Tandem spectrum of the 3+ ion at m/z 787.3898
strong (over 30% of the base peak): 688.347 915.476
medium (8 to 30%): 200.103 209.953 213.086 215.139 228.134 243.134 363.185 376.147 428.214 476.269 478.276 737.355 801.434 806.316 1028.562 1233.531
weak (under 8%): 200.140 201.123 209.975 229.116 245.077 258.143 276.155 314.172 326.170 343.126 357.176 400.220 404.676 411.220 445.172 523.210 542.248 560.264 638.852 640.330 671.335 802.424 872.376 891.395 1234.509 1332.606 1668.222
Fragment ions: 200.140 LN-CO internal, 201.123 LS internal, 213.086 PD internal, 215.139 a2, 228.134 LN internal, 229.116 VE internal, 243.134 b2, 245.077 ED internal, 258.143 y2-H2O, 276.155 y2, 326.170 IPD internal, 357.176 b3, 363.185 y3, 376.147 PYD internal, 400.220 a4, 428.214 b4, 476.269 y4, 542.248 PDLSE internal, 688.347 y6, 801.434 y7, 872.376 b8-H2O, 915.476 y8, 1028.562 y9, 1233.531 b11, 1332.606 b12
Candidate: IENAPYDSVEDVLNIPDLSEK
Estimated probability: 0.99
Molecular formula: C103H162N24O39; Monoisotopic mass: 2359.1431 Da; Precursor mass error: +1.9 ppm; From protein: Photosystem II extrinsic protein U (psbU, P74765); Residues: 85-105; Stretches of unproven order: I1-E2, P5-D11, P16-D17, E20-K21

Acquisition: Species listed for the study: Synechococcus sp. and Picosynechococcus sp. PCC 7002. Sample details: strain: PCC 7002; material: cells; medium: A+ medium, 37 °C, continuous light; treatment: biotin-phenol 2.5 mM 30 min then H2O2 10 mM 1 min (APEX2 labelling); extract: streptavidin enrichment of biotinylated proteins, on-bead trypsin digest. The protease here was trypsin. Measured on Q Exactive HF-X. These are deconvoluted peaks, so an ion of higher charge, the precursor included, can appear at its 1+ m/z.